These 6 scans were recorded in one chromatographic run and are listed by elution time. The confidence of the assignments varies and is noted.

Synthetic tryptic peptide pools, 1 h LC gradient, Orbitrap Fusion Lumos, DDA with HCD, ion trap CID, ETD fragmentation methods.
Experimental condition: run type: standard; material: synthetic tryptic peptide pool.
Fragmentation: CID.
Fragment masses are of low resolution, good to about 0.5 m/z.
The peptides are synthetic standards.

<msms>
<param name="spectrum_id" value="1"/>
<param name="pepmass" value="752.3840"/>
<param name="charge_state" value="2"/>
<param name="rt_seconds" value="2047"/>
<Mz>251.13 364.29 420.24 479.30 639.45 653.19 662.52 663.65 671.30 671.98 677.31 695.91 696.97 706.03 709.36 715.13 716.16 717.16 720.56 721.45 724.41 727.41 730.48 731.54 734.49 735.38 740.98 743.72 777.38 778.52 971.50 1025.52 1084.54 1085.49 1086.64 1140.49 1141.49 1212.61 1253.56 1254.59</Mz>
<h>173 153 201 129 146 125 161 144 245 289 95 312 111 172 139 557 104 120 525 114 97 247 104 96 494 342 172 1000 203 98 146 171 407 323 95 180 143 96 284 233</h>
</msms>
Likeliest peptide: LHIDM[Oxidation]TPFLKESG - probable, 90%
Molecular formula: C67H106N16O21S; Monoisotopic mass: 1502.7439 Da; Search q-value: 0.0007
Peaks accounted for:
- 251.13: b2
- 364.29: b3
- 420.24: y4
- 479.30: b4
- 695.91: y12++
- 709.36: b6-H2O
- 715.13: b12++
- 727.41: b6
- 743.72: precursor-H2O++
- 777.38: y7
- 778.52: y7 isotope
- 971.50: b8
- 1025.52: y9
- 1084.54: b9
- 1085.49: b9 isotope
- 1140.49: y10
- 1141.49: y10 isotope
- 1212.61: b10
- 1253.56: y11
- 1254.59: y11 isotope

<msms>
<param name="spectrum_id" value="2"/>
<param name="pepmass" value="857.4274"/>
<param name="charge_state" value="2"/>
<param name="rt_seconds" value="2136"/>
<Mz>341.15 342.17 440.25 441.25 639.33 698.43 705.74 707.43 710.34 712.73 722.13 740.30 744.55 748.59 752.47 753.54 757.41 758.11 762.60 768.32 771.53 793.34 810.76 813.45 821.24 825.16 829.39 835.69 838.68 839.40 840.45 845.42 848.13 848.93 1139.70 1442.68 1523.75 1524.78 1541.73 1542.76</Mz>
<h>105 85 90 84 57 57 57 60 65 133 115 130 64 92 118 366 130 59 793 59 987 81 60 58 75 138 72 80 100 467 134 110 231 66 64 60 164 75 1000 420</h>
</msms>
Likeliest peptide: EQIFEASQAHLSTVPG - favoured, 75%
Peaks accounted for:
- 710.34: y7
- 722.13: b13++
- 762.60: b14-H2O++
- 771.53: b14++
- 793.34: y15++
- 848.13: precursor-H2O++
- 1442.68: b13
- 1523.75: b14-H2O
- 1541.73: b14
- 1542.76: b14 isotope

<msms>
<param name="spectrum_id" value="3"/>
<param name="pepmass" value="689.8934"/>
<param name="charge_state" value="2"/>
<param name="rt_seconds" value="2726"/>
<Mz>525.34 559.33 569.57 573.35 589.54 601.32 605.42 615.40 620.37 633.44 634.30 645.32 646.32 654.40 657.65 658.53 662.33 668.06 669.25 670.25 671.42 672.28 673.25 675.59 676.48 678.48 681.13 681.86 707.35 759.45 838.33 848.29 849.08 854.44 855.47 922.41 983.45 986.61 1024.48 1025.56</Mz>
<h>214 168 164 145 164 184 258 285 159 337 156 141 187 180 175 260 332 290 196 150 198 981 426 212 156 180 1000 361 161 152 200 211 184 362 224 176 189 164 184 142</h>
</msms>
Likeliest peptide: AVALGIFSGGIVM[Oxidation]K - secure, 99%
Molecular formula: C63H107N15O17S; Monoisotopic mass: 1377.7690 Da; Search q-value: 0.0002
Peaks accounted for:
- 525.34: b6
- 569.57: y11++
- 620.37: y6
- 654.40: b7-H2O or y13++
- 672.28: b7
- 673.25: b7 isotope
- 681.13: precursor-H2O++
- 681.86: precursor-NH3++
- 707.35: y7
- 759.45: b8
- 854.44: y8
- 986.61: b11
- 1024.48: y10
- 1025.56: y10 isotope

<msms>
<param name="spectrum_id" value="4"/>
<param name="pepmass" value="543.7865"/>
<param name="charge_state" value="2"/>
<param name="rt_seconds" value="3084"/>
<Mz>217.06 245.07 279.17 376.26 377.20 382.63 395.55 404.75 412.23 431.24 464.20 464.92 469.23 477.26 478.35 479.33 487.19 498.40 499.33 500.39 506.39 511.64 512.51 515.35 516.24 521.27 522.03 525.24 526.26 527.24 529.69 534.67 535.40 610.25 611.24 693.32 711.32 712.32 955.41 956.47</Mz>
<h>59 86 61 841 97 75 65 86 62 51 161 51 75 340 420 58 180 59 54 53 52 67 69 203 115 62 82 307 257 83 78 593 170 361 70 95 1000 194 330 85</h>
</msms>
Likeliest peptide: LHIDMTPFL - secure, 99%
Molecular formula: C51H79N11O13S; Monoisotopic mass: 1085.5580 Da; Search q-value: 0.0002
Peaks accounted for:
- 279.17: y2
- 376.26: y3
- 377.20: y3 isotope
- 404.75: b7++
- 477.26: y4
- 478.35: b8++ or y8-H2O++
- 487.19: y8++
- 534.67: precursor-H2O++
- 610.25: b5
- 611.24: b5 isotope
- 693.32: b6-H2O
- 711.32: b6
- 712.32: b6 isotope
- 955.41: b8
- 956.47: b8 isotope

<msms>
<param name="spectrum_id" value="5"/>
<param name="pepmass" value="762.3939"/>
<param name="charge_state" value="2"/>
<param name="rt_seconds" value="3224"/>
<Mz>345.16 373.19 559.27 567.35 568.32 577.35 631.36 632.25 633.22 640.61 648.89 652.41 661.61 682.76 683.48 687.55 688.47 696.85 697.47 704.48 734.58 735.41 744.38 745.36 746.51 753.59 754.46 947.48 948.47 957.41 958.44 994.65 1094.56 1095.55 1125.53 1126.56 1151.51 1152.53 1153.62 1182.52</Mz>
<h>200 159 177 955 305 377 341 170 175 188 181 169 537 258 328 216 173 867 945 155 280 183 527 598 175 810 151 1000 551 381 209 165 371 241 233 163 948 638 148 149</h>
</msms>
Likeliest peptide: MAGLGFWGHPAGPLL - secure, 99%
Molecular formula: C73H106N18O16S; Monoisotopic mass: 1522.7755 Da; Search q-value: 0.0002
Peaks accounted for:
- 345.16: a4
- 373.19: b4
- 559.27: b6-H2O
- 567.35: y6
- 568.32: y6 isotope
- 577.35: b6
- 661.61: y13++
- 696.85: y14++ or b14++
- 704.48: y7
- 745.36: b7-H2O
- 746.51: b7-H2O isotope
- 753.59: precursor-H2O++
- 947.48: y9
- 948.47: y9 isotope
- 957.41: b9
- 958.44: b9 isotope
- 1094.56: y10
- 1095.55: y10 isotope
- 1125.53: b11
- 1126.56: b11 isotope
- 1151.51: y11
- 1152.53: y11 isotope
- 1182.52: b12

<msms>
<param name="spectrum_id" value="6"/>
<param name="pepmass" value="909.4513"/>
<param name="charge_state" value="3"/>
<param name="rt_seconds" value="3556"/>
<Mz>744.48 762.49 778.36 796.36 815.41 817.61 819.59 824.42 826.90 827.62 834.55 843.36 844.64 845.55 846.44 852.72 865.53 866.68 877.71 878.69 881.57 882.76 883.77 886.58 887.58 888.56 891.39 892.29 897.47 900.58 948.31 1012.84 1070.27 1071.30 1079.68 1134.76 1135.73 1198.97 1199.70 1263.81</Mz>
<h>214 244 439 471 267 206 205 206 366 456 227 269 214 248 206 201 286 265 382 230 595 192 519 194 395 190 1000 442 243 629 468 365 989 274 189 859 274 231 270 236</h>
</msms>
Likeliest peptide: LGERLQMDGAPPVC[Carbamidomethyl]QVLC[Carbamidomethyl]PANELR via the M+3 peak - uncertain, 40%; or LGERLQMDGAPPVC[Carbamidomethyl]QVLC[Carbamidomethyl]PAN[Deamidated]ELR via the M+2 peak - outside chance, 25%; or LGERLQ[Deamidated]MDGAPPVC[Carbamidomethyl]QVLC[Carbamidomethyl]PANELR via the M+2 peak - outside chance, 15%
Peaks accounted for for the first candidate:
- 778.36: y13++
- 826.90: y14++ or b15++
- 891.39: y16++
- 948.31: y17++
- 1012.84: b18++
- 1134.76: y20++
- 1199.70: y10